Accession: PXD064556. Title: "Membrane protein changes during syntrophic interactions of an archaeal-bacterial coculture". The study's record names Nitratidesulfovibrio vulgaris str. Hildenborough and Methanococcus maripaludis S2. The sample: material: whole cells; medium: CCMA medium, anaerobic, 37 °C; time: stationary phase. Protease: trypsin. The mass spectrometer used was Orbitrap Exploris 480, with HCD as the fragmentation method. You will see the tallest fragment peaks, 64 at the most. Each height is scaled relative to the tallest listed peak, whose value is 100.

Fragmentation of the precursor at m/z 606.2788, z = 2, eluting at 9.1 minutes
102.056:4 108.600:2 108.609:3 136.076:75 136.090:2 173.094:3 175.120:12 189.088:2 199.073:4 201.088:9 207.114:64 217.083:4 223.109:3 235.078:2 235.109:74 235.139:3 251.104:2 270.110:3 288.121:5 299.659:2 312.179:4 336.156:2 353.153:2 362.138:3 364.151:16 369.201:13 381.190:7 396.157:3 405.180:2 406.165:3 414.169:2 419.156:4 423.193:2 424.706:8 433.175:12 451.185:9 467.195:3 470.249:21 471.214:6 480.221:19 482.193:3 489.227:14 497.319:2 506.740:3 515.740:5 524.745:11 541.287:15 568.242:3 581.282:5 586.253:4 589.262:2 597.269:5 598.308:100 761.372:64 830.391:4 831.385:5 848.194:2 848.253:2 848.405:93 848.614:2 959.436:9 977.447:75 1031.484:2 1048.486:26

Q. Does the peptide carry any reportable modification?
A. Modifications to report: none.

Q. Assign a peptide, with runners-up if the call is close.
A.
  YAESYGATGHR [0.99]

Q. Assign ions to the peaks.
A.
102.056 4 imm. E
108.600 2 none
108.609 3 none
136.076 75 imm. Y
136.090 2 none
173.094 3 internal-AT
175.120 12 y1
189.088 2 internal-ES-CO
199.073 4 internal-ES-H2O
201.088 9 internal-AE
207.114 64 a2
217.083 4 internal-ES
223.109 3 internal-SY-CO
235.078 2 none
235.109 74 b2
235.139 3 none
251.104 2 internal-SY
270.110 3 internal-AES-H2O
288.121 5 internal-AES
299.659 2 y6²⁺
312.179 4 y2
336.156 2 a3
353.153 2 none
362.138 3 none
364.151 16 b3
369.201 13 y3
381.190 7 y7²⁺
396.157 3 none
405.180 2 none
406.165 3 none
414.169 2 none
419.156 4 none
423.193 2 none
424.706 8 y8²⁺
433.175 12 b4-H2O
451.185 9 b4
467.195 3 none
470.249 21 y4
471.214 6 none
480.221 19 y9-H2O²⁺
482.193 3 none
489.227 14 y9²⁺
497.319 2 none
506.740 3 none
515.740 5 y10-H2O²⁺
524.745 11 y10²⁺
541.287 15 y5
568.242 3 none
581.282 5 y6-NH3
586.253 4 none
589.262 2 none
597.269 5 parent-H2O²⁺
598.308 100 y6
761.372 64 y7
830.391 4 y8-H2O
831.385 5 y8-NH3
848.194 2 none
848.253 2 none
848.405 93 y8
848.614 2 none
959.436 9 y9-H2O
977.447 75 y9
1031.484 2 none
1048.486 26 y10

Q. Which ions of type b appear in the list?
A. b2, b3 and b4.

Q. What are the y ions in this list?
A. y1, y2, y3, y4, y5, y6, y7, y8, y9 and y10.

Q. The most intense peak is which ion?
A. The peak at m/z 598.308 is the ion y6, which here means the last 6 residues (GATGHR), charge 1+.